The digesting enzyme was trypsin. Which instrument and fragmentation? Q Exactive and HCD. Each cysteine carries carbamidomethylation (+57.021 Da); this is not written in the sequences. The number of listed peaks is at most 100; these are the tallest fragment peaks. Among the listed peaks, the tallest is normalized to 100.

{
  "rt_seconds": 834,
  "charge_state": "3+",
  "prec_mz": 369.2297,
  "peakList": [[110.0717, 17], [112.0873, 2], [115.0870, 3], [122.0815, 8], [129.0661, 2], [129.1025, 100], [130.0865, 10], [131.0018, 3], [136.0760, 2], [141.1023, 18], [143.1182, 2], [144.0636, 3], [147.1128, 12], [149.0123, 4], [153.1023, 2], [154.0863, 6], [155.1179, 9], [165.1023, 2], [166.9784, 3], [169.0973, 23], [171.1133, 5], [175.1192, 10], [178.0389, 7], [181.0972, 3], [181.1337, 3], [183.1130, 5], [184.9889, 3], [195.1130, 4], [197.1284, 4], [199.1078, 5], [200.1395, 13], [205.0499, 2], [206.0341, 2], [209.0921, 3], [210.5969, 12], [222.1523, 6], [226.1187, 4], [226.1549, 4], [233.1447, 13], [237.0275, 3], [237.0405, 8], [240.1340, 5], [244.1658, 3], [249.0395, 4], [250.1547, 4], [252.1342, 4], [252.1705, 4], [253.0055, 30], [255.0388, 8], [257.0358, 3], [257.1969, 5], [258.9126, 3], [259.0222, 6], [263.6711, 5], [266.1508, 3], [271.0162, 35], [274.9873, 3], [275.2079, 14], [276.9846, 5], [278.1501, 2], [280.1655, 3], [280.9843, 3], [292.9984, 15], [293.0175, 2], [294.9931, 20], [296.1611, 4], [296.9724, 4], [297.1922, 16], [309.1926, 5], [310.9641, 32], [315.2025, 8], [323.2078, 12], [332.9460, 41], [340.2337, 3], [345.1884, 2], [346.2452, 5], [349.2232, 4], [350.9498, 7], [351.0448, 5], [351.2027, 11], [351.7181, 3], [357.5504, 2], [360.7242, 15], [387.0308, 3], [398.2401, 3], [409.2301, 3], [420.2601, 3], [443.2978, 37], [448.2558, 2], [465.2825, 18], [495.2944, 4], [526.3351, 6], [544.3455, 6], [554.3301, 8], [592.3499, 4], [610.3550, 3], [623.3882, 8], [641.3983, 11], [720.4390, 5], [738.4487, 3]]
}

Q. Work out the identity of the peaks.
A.
129.1025	y1-H2O
130.0865	y1-NH3
147.1128	y1
183.1130	b2-NH3
200.1395	b2
222.1523	y4++
233.1447	b5++
240.1340	int. APA
257.1969	y2-H2O
263.6711	y5-H2O++
266.1508	int. PAP
275.2079	y2
278.1501	int. PPT-H2O
280.1655	b3-NH3
296.1611	int. PPT
297.1922	b3
346.2452	y3
351.2027	b4-NH3
360.7242	y7-H2O++
398.2401	int. TPAK
443.2978	y4
448.2558	b5-NH3
465.2825	b5
495.2944	int. PTPAK
526.3351	y5-H2O
544.3455	y5
592.3499	int. PPTPAK
623.3882	y6-H2O
641.3983	y6
720.4390	y7-H2O
738.4487	y7

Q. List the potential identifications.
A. KAPAPPTPAKK - very high

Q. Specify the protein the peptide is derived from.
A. Uncharacterized protein (BOX15_Mlig005866g2, A0A267GCL4), residues 823 to 833; number of other genes with the same peptide: 3.

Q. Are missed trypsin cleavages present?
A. 2 found, after K1 and K10.